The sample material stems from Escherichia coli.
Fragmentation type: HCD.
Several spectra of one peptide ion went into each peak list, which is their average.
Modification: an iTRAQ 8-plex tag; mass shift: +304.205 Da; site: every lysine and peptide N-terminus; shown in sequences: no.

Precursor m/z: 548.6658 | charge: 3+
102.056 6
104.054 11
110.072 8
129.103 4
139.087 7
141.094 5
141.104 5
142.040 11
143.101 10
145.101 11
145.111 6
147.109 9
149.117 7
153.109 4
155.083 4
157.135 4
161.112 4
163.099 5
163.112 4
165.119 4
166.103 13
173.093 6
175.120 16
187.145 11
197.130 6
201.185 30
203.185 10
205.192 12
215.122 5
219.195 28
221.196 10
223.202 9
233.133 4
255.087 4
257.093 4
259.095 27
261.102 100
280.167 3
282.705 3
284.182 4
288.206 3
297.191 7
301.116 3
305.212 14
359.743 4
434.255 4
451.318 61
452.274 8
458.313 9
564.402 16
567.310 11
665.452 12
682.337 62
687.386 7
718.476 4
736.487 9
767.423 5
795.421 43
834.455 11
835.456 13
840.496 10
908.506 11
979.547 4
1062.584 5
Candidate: FN(deam)DLLATLK (99%)
Modifications: deamidation on N2
Explained intensity: 34%
Bond coverage: 7 of 8
Organism: Escherichia coli
Stretches of unproven order: F1-N2
Peak assignments:
ion	m/z
y1	451.318
y2	564.402
y2^2	282.705
y3	665.452
y4	736.487
b2	567.310
b3	682.337
b4	795.421
b5	908.506
b6	979.547
y4-H2O	718.476
y4-H2O^2	359.743
b7-H2O	1062.584
a4	767.423
intact tag	305.212